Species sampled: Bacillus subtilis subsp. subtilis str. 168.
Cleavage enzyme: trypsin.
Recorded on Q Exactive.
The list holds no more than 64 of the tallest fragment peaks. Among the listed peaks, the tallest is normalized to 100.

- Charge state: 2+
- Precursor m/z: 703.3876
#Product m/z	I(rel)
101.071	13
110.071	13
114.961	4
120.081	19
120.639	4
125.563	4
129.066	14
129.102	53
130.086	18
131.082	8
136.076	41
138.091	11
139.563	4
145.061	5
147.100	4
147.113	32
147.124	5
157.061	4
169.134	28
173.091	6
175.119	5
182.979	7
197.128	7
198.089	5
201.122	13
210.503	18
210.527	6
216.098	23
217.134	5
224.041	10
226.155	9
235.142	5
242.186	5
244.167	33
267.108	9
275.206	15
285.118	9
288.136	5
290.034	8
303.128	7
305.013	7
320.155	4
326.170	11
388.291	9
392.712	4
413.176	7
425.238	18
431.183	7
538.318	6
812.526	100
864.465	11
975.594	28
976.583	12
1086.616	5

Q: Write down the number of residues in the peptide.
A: 13 residues.

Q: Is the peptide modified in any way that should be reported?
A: Nope.

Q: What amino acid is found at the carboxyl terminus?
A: Lysine [K].

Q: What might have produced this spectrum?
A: AGSSQYPIDVLKK (confidence 99%)

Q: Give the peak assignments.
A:
101.071	a2
129.066	b2
129.102	y1-H2O
130.086	y1-NH3
136.076	imm. Y
145.061	internal GS
147.113	y1
198.089	b3-H2O
216.098	b3
242.186	internal LK
275.206	y2
285.118	b4-H2O
303.128	b4
326.170	internal PID
388.291	y3
413.176	b5-H2O
425.238	internal PIDV
431.183	b5
812.526	y7
975.594	y8
1086.616	y9-NH3

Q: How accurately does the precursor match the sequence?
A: Calculated m/z: 703.3879; error: -0.4 ppm.